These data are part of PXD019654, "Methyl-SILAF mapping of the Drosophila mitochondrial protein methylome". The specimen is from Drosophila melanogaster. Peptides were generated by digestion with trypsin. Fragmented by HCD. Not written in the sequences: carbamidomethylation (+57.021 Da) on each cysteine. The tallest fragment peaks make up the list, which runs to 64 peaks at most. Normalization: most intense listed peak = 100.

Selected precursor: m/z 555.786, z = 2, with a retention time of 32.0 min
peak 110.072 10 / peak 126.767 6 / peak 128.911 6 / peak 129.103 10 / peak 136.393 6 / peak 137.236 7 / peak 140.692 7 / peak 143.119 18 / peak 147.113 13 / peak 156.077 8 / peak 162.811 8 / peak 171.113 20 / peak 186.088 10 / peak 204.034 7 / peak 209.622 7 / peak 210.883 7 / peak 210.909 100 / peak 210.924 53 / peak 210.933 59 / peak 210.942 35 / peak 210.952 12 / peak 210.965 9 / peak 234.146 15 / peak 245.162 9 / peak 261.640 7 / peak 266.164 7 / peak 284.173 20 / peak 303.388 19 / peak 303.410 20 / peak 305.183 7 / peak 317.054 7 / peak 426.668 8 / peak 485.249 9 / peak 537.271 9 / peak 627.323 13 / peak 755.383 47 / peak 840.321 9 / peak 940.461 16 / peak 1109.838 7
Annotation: 147.113 (y(1)); 284.173 (y(2)); 485.249 (y(4)); 627.323 (y(6)); 755.383 (y(8)); 940.461 (y(10)); 171.113 (b(2)); 129.103 (y(1)-H2O); 266.164 (y(2)-H2O); 143.119 (a(2)); 110.072 (imm H)
Peptide call: VAGQGAAASNHK
Chance of being right: 99%
Monoisotopic mass: 1109.5578 Da; Explained intensity: 28%; Bonds covered: 6 of 11; From protein: AT02348p (UQCR-C2, Q9VV75); Peptide ends: one end was not made by the enzyme